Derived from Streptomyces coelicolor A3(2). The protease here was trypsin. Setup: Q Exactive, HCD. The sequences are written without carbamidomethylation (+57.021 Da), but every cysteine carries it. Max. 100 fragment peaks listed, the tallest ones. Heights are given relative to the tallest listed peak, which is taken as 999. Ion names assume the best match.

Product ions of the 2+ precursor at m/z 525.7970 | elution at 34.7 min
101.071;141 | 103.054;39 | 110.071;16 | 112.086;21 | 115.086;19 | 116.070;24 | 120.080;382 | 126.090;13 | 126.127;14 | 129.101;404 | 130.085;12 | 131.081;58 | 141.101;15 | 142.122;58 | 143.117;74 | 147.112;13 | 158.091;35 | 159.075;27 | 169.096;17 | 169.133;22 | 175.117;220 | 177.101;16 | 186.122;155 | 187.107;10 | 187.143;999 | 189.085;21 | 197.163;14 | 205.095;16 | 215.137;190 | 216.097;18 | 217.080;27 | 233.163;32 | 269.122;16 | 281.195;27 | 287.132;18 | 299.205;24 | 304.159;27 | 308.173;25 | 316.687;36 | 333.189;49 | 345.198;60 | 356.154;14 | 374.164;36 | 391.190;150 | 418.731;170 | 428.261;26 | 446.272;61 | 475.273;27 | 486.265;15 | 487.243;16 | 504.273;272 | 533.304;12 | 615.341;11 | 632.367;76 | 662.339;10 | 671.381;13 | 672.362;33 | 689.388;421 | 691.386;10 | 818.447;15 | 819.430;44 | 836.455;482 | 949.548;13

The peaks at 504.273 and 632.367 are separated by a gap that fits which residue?
That is a gap of 128.094, so it matches lysine (K) (residue mass 128.095).

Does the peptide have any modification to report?
No, nothing to report.

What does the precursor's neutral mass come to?
By the relation M = (m/z − 1.00728) × 2, M is 1049.579 Da.

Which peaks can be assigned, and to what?
* 175.117 = y1+
* 304.159 = y2+
* 391.190 = y3+
* 504.273 = y4+
* 632.367 = y5+
* 316.687 = y5++
* 689.388 = y6+
* 345.198 = y6++
* 836.455 = y7+
* 418.731 = y7++
* 475.273 = y8++
* 215.137 = b2+
* 158.091 = y1-NH3+
* 287.132 = y2-NH3+
* 374.164 = y3-NH3+
* 486.265 = y4-H2O+
* 487.243 = y4-NH3+
* 615.341 = y5-NH3+
* 308.173 = y5-NH3++
* 671.381 = y6-H2O+
* 672.362 = y6-NH3+
* 818.447 = y7-H2O+
* 819.430 = y7-NH3+
* 187.143 = a2+
* 177.101 = internal-FG-CO
* 186.122 = internal-GK
* 189.085 = internal-SE-CO
* 205.095 = internal-FG
* 217.080 = internal-SE
* 299.205 = internal-GKI
* 333.189 = internal-FGK
* 446.272 = internal-LFGK
* 112.086 = R-NH3 immonium
* 120.080 = F immonium

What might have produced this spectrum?
- TLFGKISER	confident, 99%

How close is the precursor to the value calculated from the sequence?
Calculated m/z 525.8007 implies an error of -7.1 ppm.

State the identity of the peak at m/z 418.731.
The peak at m/z 418.731 is assigned to y7++, which represents the last 7 residues (FGKISER), charge 2+.